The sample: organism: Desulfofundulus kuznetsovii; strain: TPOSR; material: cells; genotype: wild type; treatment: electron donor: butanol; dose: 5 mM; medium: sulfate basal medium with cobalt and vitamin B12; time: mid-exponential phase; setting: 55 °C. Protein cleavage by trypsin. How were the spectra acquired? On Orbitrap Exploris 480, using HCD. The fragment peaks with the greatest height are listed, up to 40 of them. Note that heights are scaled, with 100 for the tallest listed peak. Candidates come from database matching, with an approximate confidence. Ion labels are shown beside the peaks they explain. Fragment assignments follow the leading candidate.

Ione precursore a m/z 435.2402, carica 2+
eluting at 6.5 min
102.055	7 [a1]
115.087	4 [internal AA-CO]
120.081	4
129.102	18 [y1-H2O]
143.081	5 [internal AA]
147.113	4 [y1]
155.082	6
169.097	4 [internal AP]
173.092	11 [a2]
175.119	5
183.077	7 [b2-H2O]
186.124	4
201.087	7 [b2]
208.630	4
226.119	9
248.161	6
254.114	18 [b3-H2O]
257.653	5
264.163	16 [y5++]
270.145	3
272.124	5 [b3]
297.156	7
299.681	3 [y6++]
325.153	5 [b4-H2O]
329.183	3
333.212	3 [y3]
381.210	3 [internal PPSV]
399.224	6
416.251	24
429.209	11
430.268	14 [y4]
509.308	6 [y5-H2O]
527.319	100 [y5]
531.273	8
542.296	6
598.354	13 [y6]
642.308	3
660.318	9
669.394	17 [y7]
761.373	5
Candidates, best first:
* EAAAPPSVK	0.99
Modifications: none | Chemical formula: C38H64N10O13 | Precursor mass error: +0.5 ppm | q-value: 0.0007 | Protein: Glutaconyl-CoA decarboxylase (SAMN02745219_00415, A0A1M6BJZ0) | Precursor neutral mass: 868.466 Da | Termini: one end was not made by the enzyme